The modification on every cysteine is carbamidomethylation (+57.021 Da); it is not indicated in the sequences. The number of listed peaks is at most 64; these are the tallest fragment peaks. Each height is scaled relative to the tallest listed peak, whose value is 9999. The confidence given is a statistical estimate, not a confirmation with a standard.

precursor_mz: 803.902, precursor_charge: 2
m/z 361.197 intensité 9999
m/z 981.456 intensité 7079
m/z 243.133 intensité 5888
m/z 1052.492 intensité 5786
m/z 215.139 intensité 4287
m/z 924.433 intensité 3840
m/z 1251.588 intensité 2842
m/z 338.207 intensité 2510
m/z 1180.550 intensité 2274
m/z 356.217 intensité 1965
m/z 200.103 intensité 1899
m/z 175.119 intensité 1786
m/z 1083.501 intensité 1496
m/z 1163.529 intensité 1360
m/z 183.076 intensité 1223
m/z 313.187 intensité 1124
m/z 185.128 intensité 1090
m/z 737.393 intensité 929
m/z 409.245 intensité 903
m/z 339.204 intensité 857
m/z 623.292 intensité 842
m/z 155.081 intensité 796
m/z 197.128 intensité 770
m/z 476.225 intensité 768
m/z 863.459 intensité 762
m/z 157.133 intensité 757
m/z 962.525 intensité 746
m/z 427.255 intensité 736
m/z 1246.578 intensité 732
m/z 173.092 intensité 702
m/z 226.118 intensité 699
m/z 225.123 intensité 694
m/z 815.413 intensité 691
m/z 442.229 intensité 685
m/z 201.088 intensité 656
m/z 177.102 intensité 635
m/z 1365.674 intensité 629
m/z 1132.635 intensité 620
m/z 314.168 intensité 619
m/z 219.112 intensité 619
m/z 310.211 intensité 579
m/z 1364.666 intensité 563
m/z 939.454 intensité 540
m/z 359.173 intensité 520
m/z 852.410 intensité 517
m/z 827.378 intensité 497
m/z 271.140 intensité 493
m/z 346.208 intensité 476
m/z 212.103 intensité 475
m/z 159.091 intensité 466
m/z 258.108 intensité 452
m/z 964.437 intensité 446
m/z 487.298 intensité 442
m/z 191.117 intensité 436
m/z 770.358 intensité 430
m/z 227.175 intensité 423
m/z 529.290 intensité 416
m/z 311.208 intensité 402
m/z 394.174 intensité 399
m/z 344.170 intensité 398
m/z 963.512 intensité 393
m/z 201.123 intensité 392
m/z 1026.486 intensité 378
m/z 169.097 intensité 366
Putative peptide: ELLAQAGPGFFDWR 99%
Mods: none
Theoretical neutral mass: 1605.7940 Da
Intensity explained: 78%
Cleavages seen: 12 of 13
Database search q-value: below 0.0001
Protein: Porphobilinogen deaminase (hemC, Q5LMB4)
Residues: 305-318
Protein's organism: Ruegeria pomeroyi
Interpreted peaks: 175.119 y1; 361.197 y2; 476.225 y3; 623.292 y4; 770.358 y5; 827.378 y6; 924.433 y7; 981.456 y8; 1052.492 y9; 1180.550 y10; 1251.588 y11; 1364.666 y12; 243.133 b2; 356.217 b3; 427.255 b4; 344.170 y2-17; 964.437 y8-17; 1163.529 y10-17; 225.123 b2-18; 338.207 b3-18; 409.245 b4-18; 215.139 a2; 155.081 int(GP); 157.133 int(LA-28); 185.128 int(LA); 200.103 int(AQ); 212.103 int(GPG); 226.118 int(AGP); 227.175 int(LL); 271.140 int(AQA); 313.187 int(LAQ); 359.173 int(GPGF); 159.091 imm W; 1365.674 y12 13C
Further peaks fit a co-eluting peptide: GLYSDTVDSILYGSSDSYAQLR (3+, m/z 804.05): 487.298 y4; 737.393 y6; 939.454 y8; 1026.486 y9; 1083.501 y10

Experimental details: Species in the dataset: Alteromonas macleodii and Ruegeria pomeroyi DSS-3. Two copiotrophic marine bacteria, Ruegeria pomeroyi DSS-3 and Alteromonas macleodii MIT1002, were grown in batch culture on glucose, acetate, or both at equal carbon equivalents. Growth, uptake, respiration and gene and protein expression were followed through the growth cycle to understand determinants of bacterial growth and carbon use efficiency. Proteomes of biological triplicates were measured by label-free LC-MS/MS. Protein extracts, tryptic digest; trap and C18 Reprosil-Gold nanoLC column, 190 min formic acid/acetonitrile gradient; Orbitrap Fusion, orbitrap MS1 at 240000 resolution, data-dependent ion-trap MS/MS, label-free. The sample: strain: DSS-3; material: cells; medium: acetate. Protein cleavage by trypsin. For these measurements the instrument was Orbitrap Fusion.